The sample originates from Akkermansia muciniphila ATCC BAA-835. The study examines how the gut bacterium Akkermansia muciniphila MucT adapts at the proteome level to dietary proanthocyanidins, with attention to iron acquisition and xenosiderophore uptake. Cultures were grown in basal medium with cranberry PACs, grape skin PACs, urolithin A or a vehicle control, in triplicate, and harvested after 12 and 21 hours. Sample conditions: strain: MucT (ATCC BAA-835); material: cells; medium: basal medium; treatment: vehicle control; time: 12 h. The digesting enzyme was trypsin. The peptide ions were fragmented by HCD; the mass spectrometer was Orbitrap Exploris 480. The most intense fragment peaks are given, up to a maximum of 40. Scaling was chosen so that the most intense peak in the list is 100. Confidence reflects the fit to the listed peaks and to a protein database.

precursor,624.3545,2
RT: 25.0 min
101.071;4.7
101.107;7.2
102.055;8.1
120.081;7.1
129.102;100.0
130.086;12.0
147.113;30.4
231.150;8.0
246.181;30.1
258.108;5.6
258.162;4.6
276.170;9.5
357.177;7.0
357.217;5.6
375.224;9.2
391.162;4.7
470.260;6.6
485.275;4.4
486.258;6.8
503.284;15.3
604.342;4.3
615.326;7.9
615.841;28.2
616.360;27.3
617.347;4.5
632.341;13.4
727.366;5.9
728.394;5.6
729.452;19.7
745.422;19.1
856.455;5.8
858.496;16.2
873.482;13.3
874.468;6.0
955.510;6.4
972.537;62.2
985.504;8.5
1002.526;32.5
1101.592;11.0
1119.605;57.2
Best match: KFNELLQEVK
Posterior probability: 99%
Formula: C57H94N14O17; Mass error: +1.8 ppm; Explained intensity: 91%; Backbone bonds with an ion: 9 of 9; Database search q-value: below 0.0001; Protein: Capsular exopolysaccharide family (Amuc_1413, B2UKW3)
Fragment assignments:
  147.113 y1+
  246.181 y2+
  375.224 y3+
  503.284 y4+
  729.452 y6+
  858.496 y7+
  972.537 y8+
  1119.605 y9+
  276.170 b2+
  632.341 b5+
  745.422 b6+
  873.482 b7+
  1002.526 b8+
  1101.592 b9+
  129.102 y1-H2O+
  130.086 y1-NH3+
  357.217 y3-H2O+
  485.275 y4-H2O+
  486.258 y4-NH3+
  955.510 y8-NH3+
  258.162 b2-H2O+
  728.394 b6-NH3+
  856.455 b7-NH3+
  985.504 b8-NH3+
  101.107 a1+
  604.342 a5+
  615.841 precursor-NH3++
  258.108 int(QE)
  357.177 int(NEL)
  391.162 int(FNE)
  470.260 int(NELL)
  101.071 imm Q
  102.055 imm E
  120.081 imm F